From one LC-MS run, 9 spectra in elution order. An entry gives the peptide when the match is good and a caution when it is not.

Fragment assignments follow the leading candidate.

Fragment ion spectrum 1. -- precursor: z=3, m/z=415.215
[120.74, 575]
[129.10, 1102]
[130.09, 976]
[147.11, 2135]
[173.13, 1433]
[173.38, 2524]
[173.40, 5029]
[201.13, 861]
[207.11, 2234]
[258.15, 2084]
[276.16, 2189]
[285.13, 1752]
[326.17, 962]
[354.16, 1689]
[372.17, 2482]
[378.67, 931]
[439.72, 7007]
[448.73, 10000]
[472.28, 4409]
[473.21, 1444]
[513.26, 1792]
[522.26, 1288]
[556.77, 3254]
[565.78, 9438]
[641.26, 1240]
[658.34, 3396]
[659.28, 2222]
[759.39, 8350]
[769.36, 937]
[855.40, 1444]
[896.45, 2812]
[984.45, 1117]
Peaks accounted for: 147.11: y1 +K, 276.16: y2 +E, 472.28: y4 +PV, 658.34: y6 +GQ[+0.9840], 759.39: y7 +T, 896.45: y8 +H, 448.73: y8(2+), 522.26: y9(2+) +F, 565.78: y10(2+) +S, 201.13: b2 +IS, 129.10: y1-18, 130.09: y1-17, 258.15: y2-18, 439.72: y8-18(2+), 513.26: y9-18(2+), 556.77: y10-18(2+), 173.13: a2, 285.13: FH internal, 326.17: Q[+0.9840]PV internal, 354.16: SFH-18 internal, 372.17: SFH internal
ID: ISFHTGQ[+0.9840]PVEK
Chance of being right: 95%
Not ruled out: -
Calculated monoisotopic mass: 1242.6245 Da

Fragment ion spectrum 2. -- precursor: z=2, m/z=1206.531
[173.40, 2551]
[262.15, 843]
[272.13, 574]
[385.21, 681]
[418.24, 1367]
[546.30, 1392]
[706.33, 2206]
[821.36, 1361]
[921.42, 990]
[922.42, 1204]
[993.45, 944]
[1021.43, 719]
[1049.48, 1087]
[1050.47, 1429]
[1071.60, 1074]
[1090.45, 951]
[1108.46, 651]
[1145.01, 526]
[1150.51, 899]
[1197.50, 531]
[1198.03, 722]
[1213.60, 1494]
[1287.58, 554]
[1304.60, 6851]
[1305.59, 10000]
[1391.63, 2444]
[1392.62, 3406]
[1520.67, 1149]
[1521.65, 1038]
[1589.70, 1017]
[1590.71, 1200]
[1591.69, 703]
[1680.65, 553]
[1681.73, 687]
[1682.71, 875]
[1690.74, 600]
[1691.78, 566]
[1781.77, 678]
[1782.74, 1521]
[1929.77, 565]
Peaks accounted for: 262.15: y2 +SR, 418.24: y4 +GV, 546.30: y6 +GA, 706.33: y7 +C[+57.0215], 921.42: y9 +TN, 1049.48: y11 +GA, 1150.51: y12 +T, 1304.60: y14 +PG, 1391.63: y15 +S, 1520.67: y16 +E, 1781.77: y18 +TC[+57.0215], 385.21: b4, 1021.43: b9, 1108.46: b10 +S, 1287.58: y14-17, 1090.45: b10-18, 1198.03: precursor-17(2+), 272.13: VN[+0.9840]G internal, 1305.59: y14 13C, 1392.62: y15 13C
ID: LVN[+0.9840]GVM[+15.9949]TC[+57.0215]ESPGTGATNC[+57.0215]GAGVSR
Chance of being right: 70%
Not ruled out: LVNGVM[+15.9949]TC[+57.0215]ESPGTGATN[+0.9840]C[+57.0215]GAGVSR (confidence 30%)

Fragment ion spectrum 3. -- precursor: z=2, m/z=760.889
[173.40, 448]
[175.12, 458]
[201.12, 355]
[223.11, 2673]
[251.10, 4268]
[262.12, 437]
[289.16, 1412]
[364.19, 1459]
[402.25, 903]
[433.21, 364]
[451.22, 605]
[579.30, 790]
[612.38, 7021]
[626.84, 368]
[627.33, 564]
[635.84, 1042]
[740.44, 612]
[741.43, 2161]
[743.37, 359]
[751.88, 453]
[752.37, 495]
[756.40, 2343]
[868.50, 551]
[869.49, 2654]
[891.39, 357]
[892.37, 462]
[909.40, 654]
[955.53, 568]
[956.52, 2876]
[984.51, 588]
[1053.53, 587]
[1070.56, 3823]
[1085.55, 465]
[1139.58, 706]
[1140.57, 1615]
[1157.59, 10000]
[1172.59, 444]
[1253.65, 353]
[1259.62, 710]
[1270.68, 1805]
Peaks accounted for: 175.12: y1 +R, 289.16: y2 +N, 402.25: y3 +L, 612.38: y5 +PL, 741.43: y6 +Q[+0.9840], 869.49: y7 +Q, 956.52: y8 +S, 1070.56: y9 +N, 1157.59: y10 +S, 579.30: y10(2+), 1270.68: y11 +I, 635.84: y11(2+), 251.10: b2 +SY, 364.19: b3 +I, 451.22: b4 +S, 909.40: b8, 1053.53: y9-17, 1139.58: y10-18, 1140.57: y10-17, 1253.65: y11-17, 626.84: y11-18(2+), 627.33: y11-17(2+), 433.21: b4-18, 891.39: b8-18, 892.37: b8-17, 223.11: a2, 751.88: precursor-18(2+), 752.37: precursor-17(2+), 201.12: IS internal
ID: SYISNSQQ[+0.9840]PLLNR
Chance of being right: 85%
Not ruled out: SYISNSQ[+0.9840]QPLLNR (confidence 15%)
Calculated monoisotopic mass: 1519.7631 Da

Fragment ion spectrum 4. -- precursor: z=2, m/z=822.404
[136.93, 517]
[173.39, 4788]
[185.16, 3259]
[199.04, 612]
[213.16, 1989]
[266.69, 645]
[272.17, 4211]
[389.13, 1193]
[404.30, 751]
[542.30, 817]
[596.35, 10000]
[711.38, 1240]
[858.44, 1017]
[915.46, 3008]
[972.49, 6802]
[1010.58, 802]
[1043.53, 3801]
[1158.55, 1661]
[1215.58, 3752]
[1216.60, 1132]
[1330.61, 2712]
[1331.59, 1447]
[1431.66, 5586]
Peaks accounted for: 272.17: y2 +PR, 596.35: y5 +PNI, 711.38: y6 +D, 858.44: y7 +F, 915.46: y8 +G, 972.49: y9 +G, 1043.53: y10 +A, 1158.55: y11 +D, 1215.58: y12 +G, 1330.61: y13 +D, 1431.66: y14 +T, 213.16: b2 +IV, 185.16: a2, 389.13: TDGD internal
ID: IVTDGDAGGFDPNIPR
Chance of being right: 99%
Not ruled out: -
Calculated monoisotopic mass: 1642.7951 Da

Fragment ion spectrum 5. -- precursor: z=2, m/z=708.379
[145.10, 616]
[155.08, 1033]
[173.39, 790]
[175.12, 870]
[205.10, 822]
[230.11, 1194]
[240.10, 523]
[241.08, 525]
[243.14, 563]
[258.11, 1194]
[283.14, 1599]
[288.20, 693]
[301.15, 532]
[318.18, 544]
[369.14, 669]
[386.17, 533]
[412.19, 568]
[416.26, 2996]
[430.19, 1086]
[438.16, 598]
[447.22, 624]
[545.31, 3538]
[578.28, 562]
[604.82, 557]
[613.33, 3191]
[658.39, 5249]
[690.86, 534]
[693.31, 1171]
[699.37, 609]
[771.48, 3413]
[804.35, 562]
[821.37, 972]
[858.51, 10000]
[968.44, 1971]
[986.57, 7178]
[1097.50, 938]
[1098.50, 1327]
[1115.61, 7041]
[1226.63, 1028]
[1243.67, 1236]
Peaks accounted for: 175.12: y1 +R, 288.20: y2 +I, 416.26: y4 +GA, 545.31: y5 +E, 658.39: y6 +L, 771.48: y7 +L, 858.51: y8 +S, 986.57: y9 +Q, 1115.61: y10 +Q[+0.9840], 1243.67: y11 +Q, 301.15: b3 +ATQ, 430.19: b4 +Q[+0.9840], 613.33: y11-18(2+), 155.08: b2-18, 283.14: b3-18, 412.19: b4-18, 145.10: a2, 699.37: precursor-18(2+), 230.11: TQ internal, 243.14: LE internal, 258.11: QQ[+0.9840] internal, 386.17: QQ[+0.9840]Q internal
ID: ATQQ[+0.9840]QSLLEGAIR
Chance of being right: 99%
Not ruled out: -
Calculated monoisotopic mass: 1414.7416 Da

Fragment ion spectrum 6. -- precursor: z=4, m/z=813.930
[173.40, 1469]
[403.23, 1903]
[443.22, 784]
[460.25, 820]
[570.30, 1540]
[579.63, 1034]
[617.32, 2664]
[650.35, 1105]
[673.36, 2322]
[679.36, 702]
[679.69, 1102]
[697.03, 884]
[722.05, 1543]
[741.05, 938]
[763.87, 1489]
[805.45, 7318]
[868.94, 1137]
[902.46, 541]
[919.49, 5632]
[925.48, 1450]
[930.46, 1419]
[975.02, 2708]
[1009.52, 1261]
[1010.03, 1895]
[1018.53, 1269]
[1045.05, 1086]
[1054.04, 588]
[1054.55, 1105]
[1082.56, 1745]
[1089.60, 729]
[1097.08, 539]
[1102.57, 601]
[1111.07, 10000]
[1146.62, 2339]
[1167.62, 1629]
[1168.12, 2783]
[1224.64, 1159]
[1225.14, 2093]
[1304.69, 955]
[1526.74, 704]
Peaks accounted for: 805.45: y7, 403.23: y7(2+), 919.49: y8 +N, 460.25: y8(2+), 1089.60: y10 +GI, 1146.62: y11 +G, 1304.69: y13 +SA, 1526.74: b12, 763.87: b12(2+), 868.94: b14(2+) +PI, 579.63: b14(3+), 925.48: b15(2+) +L, 617.32: b15(3+), 975.02: b16(2+) +V, 650.35: b16(3+), 1018.53: b17(2+) +S, 679.36: b17(3+), 1054.04: b18(2+) +A, 1082.56: b19(2+) +G, 722.05: b19(3+), 1111.07: b20(2+) +G, 741.05: b20(3+), 1167.62: b21(2+) +I, 1224.64: b22(2+) +N, 902.46: y8-17, 1009.52: b17-18(2+), 1010.03: b17-17(2+), 1045.05: b18-18(2+), 1102.57: b20-17(2+), 679.69: b17(3+) 13C, 1054.55: b18(2+) 13C, 1168.12: b21(2+) 13C, 1225.14: b22(2+) 13C
ID: W[+31.9898]VDWHVVHQLGHPILVSAGGINPDIYAVK
Chance of being right: 25%
Not ruled out: WVDW[+31.9898]HVVHQLGHPILVSAGGINPDIYAVK (confidence 15%)

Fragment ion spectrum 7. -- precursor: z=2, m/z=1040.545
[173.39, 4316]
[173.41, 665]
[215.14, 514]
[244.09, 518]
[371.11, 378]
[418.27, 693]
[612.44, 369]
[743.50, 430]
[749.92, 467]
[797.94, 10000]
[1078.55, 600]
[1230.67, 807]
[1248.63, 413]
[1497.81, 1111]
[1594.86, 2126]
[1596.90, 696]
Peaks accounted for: 418.27: y4, 743.50: y7 +LLV, 1230.67: y11, 1497.81: y14 +PGI, 1594.86: y15 +P, 797.94: y15(2+), 215.14: a2, 244.09: NQ[+0.9840] internal
ID: EIAGDPPGINQ[+0.9840]EDLLVSIAK
Chance of being right: 45%
Not ruled out: EIAGDPPGIN[+0.9840]QEDLLVSIAK (confidence 40%)

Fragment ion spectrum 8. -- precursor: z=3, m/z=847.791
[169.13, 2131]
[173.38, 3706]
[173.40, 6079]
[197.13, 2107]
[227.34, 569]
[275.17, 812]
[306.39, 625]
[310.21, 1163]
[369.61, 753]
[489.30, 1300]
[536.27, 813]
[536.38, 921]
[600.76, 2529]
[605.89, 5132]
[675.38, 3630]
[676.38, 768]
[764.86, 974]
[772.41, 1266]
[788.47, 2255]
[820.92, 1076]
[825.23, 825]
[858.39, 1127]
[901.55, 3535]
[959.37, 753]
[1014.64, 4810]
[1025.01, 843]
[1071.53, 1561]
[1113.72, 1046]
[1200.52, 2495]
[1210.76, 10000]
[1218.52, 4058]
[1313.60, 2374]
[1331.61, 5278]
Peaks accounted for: 275.17: y3 +GAK, 489.30: y5 +TL, 675.38: y6 +W, 788.47: y7 +L, 901.55: y8 +I, 1014.64: y9 +I, 1113.72: y10 +V, 1210.76: y11 +P, 605.89: y11(2+), 858.39: b9, 1218.52: b13, 1331.61: b14 +L, 1200.52: b13-18, 1313.60: b14-18, 169.13: PV-28 internal, 197.13: PV internal, 310.21: LPV internal, 536.38: PVIIL internal
ID: TN[+0.9840]GQQGGTLSDTGLPVIILWTLGAK
Chance of being right: 65%
Not ruled out: TNGQQ[+0.9840]GGTLSDTGLPVIILWTLGAK (confidence 10%); TNGQ[+0.9840]QGGTLSDTGLPVIILWTLGAK (confidence 10%)

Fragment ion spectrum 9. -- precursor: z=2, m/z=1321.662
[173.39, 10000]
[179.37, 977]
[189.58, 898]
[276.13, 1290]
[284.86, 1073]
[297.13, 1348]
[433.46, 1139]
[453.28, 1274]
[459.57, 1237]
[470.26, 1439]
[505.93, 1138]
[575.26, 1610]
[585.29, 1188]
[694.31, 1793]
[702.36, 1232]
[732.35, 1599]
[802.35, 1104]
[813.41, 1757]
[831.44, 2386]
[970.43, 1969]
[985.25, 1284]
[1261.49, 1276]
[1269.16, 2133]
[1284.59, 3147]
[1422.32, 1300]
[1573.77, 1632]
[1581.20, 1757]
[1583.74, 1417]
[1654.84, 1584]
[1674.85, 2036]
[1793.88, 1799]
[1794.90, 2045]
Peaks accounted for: 694.31: y7, 970.43: y9 +FE, 1284.59: y12 +SQV, 1583.74: y14 +WI, 1793.88: y16 +PL, 702.36: b7, 831.44: b8-18
ID: VSVSTIDFPLWISQVFEGGNFQAT
Chance of being right: 90%
Not ruled out: -
Calculated monoisotopic mass: 2641.3064 Da

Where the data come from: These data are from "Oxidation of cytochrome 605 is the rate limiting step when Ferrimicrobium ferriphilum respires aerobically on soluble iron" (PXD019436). Species sampled: Ferrimicrobium acidiphilum DSM 19497. Recorded for this sample: run type: fraction series; strain: DSM 19497; material: cells; fraction: basic reverse phase fraction 07. Cleavage enzyme: trypsin. Mass spectrometer Orbitrap Fusion, fragmentation HCD.